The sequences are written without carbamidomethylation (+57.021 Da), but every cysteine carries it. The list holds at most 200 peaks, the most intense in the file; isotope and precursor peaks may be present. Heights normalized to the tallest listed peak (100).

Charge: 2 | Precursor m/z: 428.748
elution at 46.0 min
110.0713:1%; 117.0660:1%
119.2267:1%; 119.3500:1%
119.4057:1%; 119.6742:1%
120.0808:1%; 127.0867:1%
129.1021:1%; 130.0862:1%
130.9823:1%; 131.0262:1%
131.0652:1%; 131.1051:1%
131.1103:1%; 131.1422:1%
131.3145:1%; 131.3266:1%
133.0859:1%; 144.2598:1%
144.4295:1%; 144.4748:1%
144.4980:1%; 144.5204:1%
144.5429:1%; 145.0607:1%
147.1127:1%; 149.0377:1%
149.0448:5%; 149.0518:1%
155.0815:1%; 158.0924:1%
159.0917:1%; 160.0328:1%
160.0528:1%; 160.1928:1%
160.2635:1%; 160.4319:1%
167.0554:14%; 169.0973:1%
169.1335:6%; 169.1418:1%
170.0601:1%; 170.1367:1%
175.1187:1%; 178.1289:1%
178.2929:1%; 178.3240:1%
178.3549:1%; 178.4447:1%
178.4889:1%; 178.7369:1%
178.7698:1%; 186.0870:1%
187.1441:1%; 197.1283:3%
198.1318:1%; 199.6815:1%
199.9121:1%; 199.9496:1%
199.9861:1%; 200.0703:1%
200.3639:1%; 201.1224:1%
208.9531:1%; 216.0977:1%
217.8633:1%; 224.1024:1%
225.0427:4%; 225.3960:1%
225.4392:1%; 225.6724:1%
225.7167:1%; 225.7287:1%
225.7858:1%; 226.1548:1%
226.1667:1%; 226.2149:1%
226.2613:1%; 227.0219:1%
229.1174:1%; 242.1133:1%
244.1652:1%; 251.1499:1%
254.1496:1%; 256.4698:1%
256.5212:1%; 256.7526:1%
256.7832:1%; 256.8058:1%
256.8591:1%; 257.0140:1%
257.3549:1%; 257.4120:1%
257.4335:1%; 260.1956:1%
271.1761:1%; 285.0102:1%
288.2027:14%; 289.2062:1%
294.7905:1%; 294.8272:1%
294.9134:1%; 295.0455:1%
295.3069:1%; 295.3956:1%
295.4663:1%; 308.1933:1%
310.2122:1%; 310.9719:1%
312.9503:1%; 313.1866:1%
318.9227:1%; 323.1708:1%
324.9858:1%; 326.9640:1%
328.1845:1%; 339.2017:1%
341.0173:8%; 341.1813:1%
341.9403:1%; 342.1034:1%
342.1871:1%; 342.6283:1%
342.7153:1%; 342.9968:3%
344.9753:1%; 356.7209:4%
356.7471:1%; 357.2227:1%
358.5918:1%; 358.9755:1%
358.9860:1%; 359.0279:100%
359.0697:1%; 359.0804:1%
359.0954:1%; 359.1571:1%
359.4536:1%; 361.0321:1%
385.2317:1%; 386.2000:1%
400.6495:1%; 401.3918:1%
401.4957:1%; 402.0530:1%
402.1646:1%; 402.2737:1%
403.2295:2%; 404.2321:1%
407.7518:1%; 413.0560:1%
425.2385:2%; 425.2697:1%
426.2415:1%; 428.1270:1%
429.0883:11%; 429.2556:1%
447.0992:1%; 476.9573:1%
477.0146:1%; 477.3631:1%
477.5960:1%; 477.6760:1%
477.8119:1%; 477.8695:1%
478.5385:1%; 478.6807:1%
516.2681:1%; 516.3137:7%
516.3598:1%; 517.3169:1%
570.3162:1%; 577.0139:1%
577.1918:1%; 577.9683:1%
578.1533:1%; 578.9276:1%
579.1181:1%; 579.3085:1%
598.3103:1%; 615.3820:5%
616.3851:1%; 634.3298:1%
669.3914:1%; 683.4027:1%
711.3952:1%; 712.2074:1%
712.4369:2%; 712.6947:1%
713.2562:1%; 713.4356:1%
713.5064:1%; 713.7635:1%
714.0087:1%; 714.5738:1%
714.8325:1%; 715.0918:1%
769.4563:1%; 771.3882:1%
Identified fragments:
- 175.1187: y1
- 288.2027: y2
- 403.2295: y3
- 516.3137: y4
- 615.3820: y5
- 308.1933: y5²⁺
- 712.4369: y6
- 356.7209: y6²⁺
- 769.4563: y7
- 385.2317: y7²⁺
- 145.0607: b2
- 242.1133: b3
- 341.1813: b4
- 158.0924: y1-NH3
- 271.1761: y2-NH3
- 386.2000: y3-NH3
- 224.1024: b3-H2O
- 323.1708: b4-H2O
- 117.0660: a2
- 313.1866: a4
- 254.1496: internal GPV
- 310.2122: internal PVI
- 328.1845: internal VID
- 425.2385: internal PVID
- 289.2062: y2 isotope
- 342.1871: b4 isotope
- 357.2227: y6²⁺ isotope
- 404.2321: y3 isotope
- 426.2415: internal PVID isotope
- 517.3169: y4 isotope
- 616.3851: y5 isotope
- 713.4356: y6 isotope
Proposed sequence: SGPVIDIR
Reliability: secure, 99%
Formula: C37H65N11O12; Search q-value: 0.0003; Precursor neutral mass: 855.481 Da; Order not fixed by the main ion series: none

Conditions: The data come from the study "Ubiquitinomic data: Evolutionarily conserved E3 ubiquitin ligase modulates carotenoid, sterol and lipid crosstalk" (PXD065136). Sampled organism(s): Phaffia rhodozyma. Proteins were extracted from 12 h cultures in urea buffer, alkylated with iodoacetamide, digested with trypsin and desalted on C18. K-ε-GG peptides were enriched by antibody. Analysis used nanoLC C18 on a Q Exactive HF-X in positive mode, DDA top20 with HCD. The proteins underwent trypsin digestion. MS instrument: Q Exactive HF-X | fragmentation: HCD.